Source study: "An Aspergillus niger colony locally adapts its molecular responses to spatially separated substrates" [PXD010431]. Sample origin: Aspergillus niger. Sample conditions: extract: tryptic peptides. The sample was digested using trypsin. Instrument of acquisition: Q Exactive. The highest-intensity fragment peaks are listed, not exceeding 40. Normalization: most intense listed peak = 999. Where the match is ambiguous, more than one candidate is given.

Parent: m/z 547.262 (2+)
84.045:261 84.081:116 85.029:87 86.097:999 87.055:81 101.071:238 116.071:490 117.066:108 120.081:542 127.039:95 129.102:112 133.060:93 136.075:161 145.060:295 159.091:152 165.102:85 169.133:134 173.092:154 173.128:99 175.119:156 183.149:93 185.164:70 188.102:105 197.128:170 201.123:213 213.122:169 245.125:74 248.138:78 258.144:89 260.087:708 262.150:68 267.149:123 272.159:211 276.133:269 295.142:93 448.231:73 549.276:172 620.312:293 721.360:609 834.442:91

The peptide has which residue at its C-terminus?
That is arginine (R).

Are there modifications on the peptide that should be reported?
No modification to report.

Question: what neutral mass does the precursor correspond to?
Evaluating 2 × (m/z − 1.00728) gives 1092.509 Da.

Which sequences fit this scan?
- SGDITATWSR - 99%

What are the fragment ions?
86.097 imm. L/I | 117.066 a2 | 145.060 b2 | 159.091 imm. W | 173.092 int TA | 175.119 y1 | 245.125 y2-NH3 | 260.087 b3 | 262.150 y2 | 448.231 y3 | 549.276 y4 | 620.312 y5 | 721.360 y6 | 834.442 y7

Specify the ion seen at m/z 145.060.
The signal at m/z 145.060 corresponds to b2, namely the first 2 residues (SG), charge 1+.

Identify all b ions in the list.
b2 and b3.

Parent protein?
Probable alpha-galactosidase B (aglB, Q9Y865), residues 241 to 250 (other genes whose proteins hold it: 2).